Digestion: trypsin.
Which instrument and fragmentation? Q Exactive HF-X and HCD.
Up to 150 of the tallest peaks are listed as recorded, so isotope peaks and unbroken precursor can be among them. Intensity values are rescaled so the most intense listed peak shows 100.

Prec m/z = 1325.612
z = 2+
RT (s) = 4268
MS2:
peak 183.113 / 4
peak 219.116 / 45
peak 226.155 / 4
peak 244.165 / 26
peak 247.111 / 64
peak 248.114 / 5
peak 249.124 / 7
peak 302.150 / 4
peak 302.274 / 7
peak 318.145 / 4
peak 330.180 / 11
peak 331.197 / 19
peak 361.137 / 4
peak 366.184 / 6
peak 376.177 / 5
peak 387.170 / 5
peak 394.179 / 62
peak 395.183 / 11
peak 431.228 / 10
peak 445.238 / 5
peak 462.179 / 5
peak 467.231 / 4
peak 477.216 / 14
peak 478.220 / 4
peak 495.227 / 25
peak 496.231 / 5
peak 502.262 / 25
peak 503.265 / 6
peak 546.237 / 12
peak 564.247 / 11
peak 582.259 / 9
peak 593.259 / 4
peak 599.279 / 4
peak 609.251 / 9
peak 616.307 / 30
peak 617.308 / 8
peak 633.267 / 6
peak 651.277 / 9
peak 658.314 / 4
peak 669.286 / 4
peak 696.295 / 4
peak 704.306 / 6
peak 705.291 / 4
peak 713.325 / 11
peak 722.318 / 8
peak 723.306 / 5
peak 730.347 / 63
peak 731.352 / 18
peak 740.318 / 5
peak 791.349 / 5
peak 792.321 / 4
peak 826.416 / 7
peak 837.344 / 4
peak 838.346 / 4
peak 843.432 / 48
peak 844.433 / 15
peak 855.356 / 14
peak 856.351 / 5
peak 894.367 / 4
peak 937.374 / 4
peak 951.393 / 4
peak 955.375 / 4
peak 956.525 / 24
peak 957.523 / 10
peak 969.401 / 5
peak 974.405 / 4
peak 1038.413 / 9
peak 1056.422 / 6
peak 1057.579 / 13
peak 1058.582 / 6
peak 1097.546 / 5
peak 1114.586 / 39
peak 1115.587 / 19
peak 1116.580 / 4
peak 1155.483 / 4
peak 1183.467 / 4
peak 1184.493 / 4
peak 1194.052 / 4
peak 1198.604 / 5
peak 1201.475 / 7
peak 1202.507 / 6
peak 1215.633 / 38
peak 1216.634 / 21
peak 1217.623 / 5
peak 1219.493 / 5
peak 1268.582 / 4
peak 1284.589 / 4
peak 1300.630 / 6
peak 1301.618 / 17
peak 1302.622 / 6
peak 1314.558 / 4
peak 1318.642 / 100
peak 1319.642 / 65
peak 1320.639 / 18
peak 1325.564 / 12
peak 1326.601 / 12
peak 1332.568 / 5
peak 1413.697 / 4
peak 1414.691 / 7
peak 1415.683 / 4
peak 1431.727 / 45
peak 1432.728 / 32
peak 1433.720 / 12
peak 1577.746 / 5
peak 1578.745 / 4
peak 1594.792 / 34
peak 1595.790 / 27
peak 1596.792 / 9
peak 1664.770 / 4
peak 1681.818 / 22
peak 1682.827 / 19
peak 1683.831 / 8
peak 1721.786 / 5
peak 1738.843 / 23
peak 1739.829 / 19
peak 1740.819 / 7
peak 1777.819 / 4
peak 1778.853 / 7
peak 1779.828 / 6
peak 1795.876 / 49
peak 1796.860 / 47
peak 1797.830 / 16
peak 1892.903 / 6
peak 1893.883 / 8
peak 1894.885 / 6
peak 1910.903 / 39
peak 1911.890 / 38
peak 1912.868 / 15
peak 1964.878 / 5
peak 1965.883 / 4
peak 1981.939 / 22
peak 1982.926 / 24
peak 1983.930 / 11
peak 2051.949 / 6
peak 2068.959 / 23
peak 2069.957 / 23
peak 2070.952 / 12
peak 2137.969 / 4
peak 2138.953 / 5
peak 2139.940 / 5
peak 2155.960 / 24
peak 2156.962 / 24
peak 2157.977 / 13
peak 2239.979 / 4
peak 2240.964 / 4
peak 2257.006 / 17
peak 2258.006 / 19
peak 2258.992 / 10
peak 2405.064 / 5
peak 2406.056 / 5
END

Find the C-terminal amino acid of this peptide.
K, that is, lysine.

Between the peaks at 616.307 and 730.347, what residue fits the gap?
The step is 114.040; asparagine (N) has residue mass 114.043 and matches it.

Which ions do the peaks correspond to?
244.165 is y2+, 331.197 is y3+, 445.238 is y4+, 502.262 is y5+, 616.307 is y6+, 730.347 is y7+, 843.432 is y8+, 956.525 is y9+, 1114.586 is y11+, 1215.633 is y12+, 1318.642 is y13+, 1431.727 is y14+, 1594.792 is y15+, 1681.818 is y16+, 1738.843 is y17+, 1795.876 is y18+, 1910.903 is y19+, 1981.939 is y20+, 2068.959 is y21+, 247.111 is b2+, 394.179 is b3+, 495.227 is b4+, 582.259 is b5+, 669.286 is b6+, 855.356 is b8+, 969.401 is b10+, 1056.422 is b11+, 1219.493 is b12+, 1332.568 is b13+, 226.155 is y2-H2O+, 599.279 is y6-NH3+, 713.325 is y7-NH3+, 1198.604 is y12-NH3+, 1300.630 is y13-H2O+, 1301.618 is y13-NH3+, 1414.691 is y14-NH3+, 1778.853 is y18-NH3+, 2051.949 is y21-NH3+, 2137.969 is y22-H2O+, 1194.052 is y24-NH3++, 183.113 is b2-CH4SO+, 330.180 is b3-CH4SO+, 431.228 is b4-CH4SO+, 477.216 is b4-H2O+, 564.247 is b5-H2O+, 651.277 is b6-H2O+, 722.318 is b7-H2O+, 837.344 is b8-H2O+, 894.367 is b9-H2O+, 951.393 is b10-H2O+, 1038.413 is b11-H2O+, 1201.475 is b12-H2O+, 1268.582 is b13-CH4SO+, 1314.558 is b13-H2O+, 219.116 is a2+, 366.184 is a3+, 467.231 is a4+, 249.124 is int FT, 361.137 is int SSAD, 248.114 is b2+ isotope, 395.183 is b3+ isotope, 478.220 is b4-H2O+ isotope, 496.231 is b4+ isotope, 503.265 is y5+ isotope, 617.308 is y6+ isotope, 731.352 is y7+ isotope, 838.346 is b8-H2O+ isotope, 844.433 is y8+ isotope, 957.523 is y9+ isotope, 1115.587 is y11+ isotope, 1216.634 is y12+ isotope, 1302.622 is y13-NH3+ isotope, 1319.642 is y13+ isotope, 1320.639 is y13+ 2nd isotope, 1415.683 is y14-NH3+ isotope, 1432.728 is y14+ isotope, 1433.720 is y14+ 2nd isotope, 1595.790 is y15+ isotope, 1596.792 is y15+ 2nd isotope, 1682.827 is y16+ isotope, 1683.831 is y16+ 2nd isotope, 1911.890 is y19+ isotope, 1982.926 is y20+ isotope, 1983.930 is y20+ 2nd isotope, 2069.957 is y21+ isotope, 2070.952 is y21+ 2nd isotope

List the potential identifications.
  M[Oxidation]VFTSSADGGSYICTGTLLNNGNSPK, probability 99%